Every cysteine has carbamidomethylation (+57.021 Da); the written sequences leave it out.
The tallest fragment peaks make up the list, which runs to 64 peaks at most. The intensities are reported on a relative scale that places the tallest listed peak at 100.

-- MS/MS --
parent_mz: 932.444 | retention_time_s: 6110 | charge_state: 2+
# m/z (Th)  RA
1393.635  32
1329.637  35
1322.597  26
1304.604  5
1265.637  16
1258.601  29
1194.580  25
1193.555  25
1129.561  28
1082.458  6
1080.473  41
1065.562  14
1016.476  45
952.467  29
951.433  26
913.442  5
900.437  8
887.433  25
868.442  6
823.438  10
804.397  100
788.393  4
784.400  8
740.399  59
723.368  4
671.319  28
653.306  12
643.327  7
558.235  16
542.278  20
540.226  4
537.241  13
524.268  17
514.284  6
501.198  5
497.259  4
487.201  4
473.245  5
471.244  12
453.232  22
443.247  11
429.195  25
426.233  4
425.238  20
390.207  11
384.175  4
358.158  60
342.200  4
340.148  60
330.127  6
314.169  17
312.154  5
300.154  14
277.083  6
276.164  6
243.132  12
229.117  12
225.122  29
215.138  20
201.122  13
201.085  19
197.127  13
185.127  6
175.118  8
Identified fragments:
mz,ion
175.118,y1
215.138,a2
225.122,b2-H2O
243.132,b2
300.154,int(DIA)
340.148,b3-H2O
342.200,int(LDI)
358.158,b3
443.247,a4
453.232,b4-H2O
471.244,b4
514.284,a5
524.268,b5-H2O
542.278,b5
900.437,precursor-CH4SO++
Potential peptides: {"ELDIAGDEDNRKWM[+15.9949]R": "outside chance"}

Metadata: The protease used was trypsin. Instrument | Q Exactive.